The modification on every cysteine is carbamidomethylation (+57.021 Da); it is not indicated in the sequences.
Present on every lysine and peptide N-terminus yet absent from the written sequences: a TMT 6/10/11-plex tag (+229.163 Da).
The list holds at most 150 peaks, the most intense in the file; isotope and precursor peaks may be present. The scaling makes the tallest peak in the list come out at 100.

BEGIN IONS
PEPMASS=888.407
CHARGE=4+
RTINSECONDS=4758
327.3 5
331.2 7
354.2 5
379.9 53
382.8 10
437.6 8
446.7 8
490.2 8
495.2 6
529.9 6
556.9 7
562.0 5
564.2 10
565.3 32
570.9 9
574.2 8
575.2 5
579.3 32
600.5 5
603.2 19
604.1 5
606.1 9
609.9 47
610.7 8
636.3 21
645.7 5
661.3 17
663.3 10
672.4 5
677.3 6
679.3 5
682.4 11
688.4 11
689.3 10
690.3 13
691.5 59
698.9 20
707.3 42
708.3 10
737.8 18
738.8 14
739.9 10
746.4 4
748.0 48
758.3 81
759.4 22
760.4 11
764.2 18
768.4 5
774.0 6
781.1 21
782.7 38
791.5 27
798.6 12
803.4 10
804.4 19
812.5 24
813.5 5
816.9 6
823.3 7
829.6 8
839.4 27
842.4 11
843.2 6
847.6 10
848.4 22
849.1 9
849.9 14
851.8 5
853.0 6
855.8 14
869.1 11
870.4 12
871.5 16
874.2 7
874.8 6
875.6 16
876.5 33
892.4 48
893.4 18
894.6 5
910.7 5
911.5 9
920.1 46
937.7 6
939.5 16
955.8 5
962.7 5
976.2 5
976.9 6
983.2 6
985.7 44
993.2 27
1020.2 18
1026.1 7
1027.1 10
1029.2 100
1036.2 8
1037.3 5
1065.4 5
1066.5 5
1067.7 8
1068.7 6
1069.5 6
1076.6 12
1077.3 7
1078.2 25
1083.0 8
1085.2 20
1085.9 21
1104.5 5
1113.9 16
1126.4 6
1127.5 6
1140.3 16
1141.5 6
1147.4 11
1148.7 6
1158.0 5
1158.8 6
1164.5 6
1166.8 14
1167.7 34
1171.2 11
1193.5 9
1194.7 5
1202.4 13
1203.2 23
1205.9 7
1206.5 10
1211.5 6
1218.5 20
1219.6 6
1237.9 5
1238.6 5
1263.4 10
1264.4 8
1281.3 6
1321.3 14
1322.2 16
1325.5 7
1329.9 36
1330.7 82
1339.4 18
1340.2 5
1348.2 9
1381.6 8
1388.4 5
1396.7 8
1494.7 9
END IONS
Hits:
* AYDGAGQPSAAYLSMSQGAVANANST[Phospho]PPPYER (80%)
* AYDGAGQPSAAYLSMSQGAVANANS[Phospho]TPPPYER (20%)
Same sequence; the site is what is uncertain.
From protein: RNA-binding protein 14 (RBM14, Q96PK6) | Location: 547-578 | Taxon: Homo sapiens | Measured neutral mass: 3549.599 Da
Fragment matches under the best match:
y(6)++: 379.9
y(4): 564.2
y(9)++: 570.9
b(3): 579.3
b(11)++: 609.9
b(4): 636.3
y(5): 661.3
y(11)++: 663.3
b(12)++: 691.5
y(12)++: 698.9
b(5): 707.3
b(5) isotope: 708.3
y(6): 758.3
y(6) isotope: 759.4
b(6): 764.2
y(15)++: 812.5
y(16)++: 876.5
b(7): 892.4
b(7) isotope: 893.4
y(17)++: 920.1
y(7): 939.5
y(18)++: 985.7
b(18)++: 993.2
y(19)++: 1029.2
b(9) or y(20)-H2O++: 1076.6
b(20)++: 1078.2
y(20)++: 1085.9
y(9): 1140.3
b(10): 1147.4
y(10)-H2O or y(22)-H2O++: 1193.5
y(22)++: 1202.4
y(10): 1211.5
b(11): 1218.5
b(11) isotope: 1219.6
b(24)++: 1263.4
y(11): 1325.5
y(25)++: 1329.9
b(26)-H3PO4++: 1348.2
b(12): 1381.6
b(13): 1494.7

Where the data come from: Taxon: Homo sapiens. Experimental condition: strain: HEK293T; material: cells; extract: phosphopeptide enrichment (Fe-NTA); fraction: 5. Protease for the digest: trypsin. Which instrument and fragmentation? Orbitrap Fusion Lumos and CID. Fragment tolerance: 0.5 m/z.